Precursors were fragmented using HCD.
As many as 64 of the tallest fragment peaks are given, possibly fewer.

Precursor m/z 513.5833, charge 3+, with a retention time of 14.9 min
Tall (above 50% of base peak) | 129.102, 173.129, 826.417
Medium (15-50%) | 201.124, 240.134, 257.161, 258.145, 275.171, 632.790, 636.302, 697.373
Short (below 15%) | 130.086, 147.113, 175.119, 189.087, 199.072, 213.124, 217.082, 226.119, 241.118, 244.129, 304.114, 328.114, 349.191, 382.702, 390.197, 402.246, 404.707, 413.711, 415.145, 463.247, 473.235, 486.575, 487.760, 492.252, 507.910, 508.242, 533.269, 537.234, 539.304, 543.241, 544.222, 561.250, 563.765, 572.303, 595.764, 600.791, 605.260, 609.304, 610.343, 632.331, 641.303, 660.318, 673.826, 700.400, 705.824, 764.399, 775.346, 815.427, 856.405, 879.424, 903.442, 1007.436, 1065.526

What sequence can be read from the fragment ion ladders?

For precursor m/z 513.5833 and charge 3+: neutral mass 1537.728 Da.

y series (read from the C-terminus; start 19.018, water plus a proton):
y1 147.113: +128.095 = K
y2 275.171: +128.058 = Q
y3 390.197: +115.026 = D
y4 537.234: +147.037 = M(+15.99)
y5 636.302: +99.068 = V
y6 764.399: +128.097 = K
y7 879.424: +115.025 = D
y9 1065.526: +186.102 = maybe S + V; order not shown
Spacing between the final y ion and MH+: 473.21 = a stretch that the mass alone does not identify

The b ions, taken from the N-terminus, build up from a proton (1.007):
b2 258.145: +257.138 = maybe E + K, or R + T; order not shown
b? 561.250: +303.105 = a stretch that the mass alone does not identify
b? 660.318: +99.068 = V
b? 775.346: +115.028 = D
b? 903.442: +128.096 = K

b 258.145 plus y 1065.526 differs from the neutral mass plus two protons by 216.07 = maybe D + T, or E + S; order not shown
b 561.250 plus y 1065.526 differs from the neutral mass plus two protons by 87.03 = S

These steps get as far as [257.138][216.07]SVDKVM(+15.99)DQK, leaving the gaps open.

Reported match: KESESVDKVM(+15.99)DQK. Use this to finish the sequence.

- KE: calculated 257.138, observed 257.138
- SE: calculated 216.075, observed 216.07
Peptide mass: 1537.729 Da (calculated).

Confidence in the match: near certain
Peak labels: y1 147.113, y2 275.171, y3 390.197, y4 537.234, y5 636.302, y6 764.399, y6^2 382.702, y7 879.424, y9 1065.526, y9^2 533.269, y11^2 641.303, y12^2 705.824, b2 258.145, b5 561.250, b6 660.318, b7 775.346, b8 903.442, b11^2 632.790, y1-18 129.102, y1-17 130.086, y2-18 257.161, y4-64 473.235, y5-64 572.303, y6-64 700.400, y7-64 815.427, y11-64^2 609.304, y12-64^2 673.826, b2-18 240.134, b2-17 241.118, b5-18 543.241, b5-17 544.222, p-64^3 492.252, p-17^3 507.910, int SES 304.114, p-17^3 iso1 508.242